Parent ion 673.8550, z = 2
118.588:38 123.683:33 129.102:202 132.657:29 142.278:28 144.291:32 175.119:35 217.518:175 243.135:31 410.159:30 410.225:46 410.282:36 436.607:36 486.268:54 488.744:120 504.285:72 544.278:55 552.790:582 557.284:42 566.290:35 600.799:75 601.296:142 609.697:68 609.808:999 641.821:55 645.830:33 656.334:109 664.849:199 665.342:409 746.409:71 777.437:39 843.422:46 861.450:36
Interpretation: LESRDLERNSK
How sure: confident, 99%
Mods: none
Formula: C54H95N19O21
Precursor mass error: +0.3 ppm
Matched intensity: 50%
Cleavages seen: 6 of 10
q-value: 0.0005
Protein: Ubinuclein-1 (Ubn1, Q4G0F8)
Residues: 531-541
Neutral mass: 1345.695 Da
Stretches of unproven order: L1-E2, S3-R4, L6-E7, R8-N9
Annotated peaks: {"y9^2": 552.79, "precursor-NH3^2": 665.34, "y1-H2O": 129.10, "precursor-H2O^2": 664.85, "b5": 601.30, "b10^2": 600.80, "y4": 504.29, "y6": 746.41, "y9-NH3^2": 544.28, "b4": 486.27, "b7": 843.42, "b9^2": 557.28, "y7": 861.45, "b2": 243.14}

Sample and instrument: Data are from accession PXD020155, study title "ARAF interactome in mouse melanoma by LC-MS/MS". Material from Mus musculus was analysed. Sample conditions: strain: NRAS-mutated mouse melanoma cells; material: cultured melanoma cells; medium: HAM F-12 with 10% fetal bovine serum; extract: anti-ARAF immunoprecipitation, on-bead tryptic digest. Digestion was done with trypsin. The mass spectrometer used was Q Exactive HF-X, with HCD as the fragmentation method.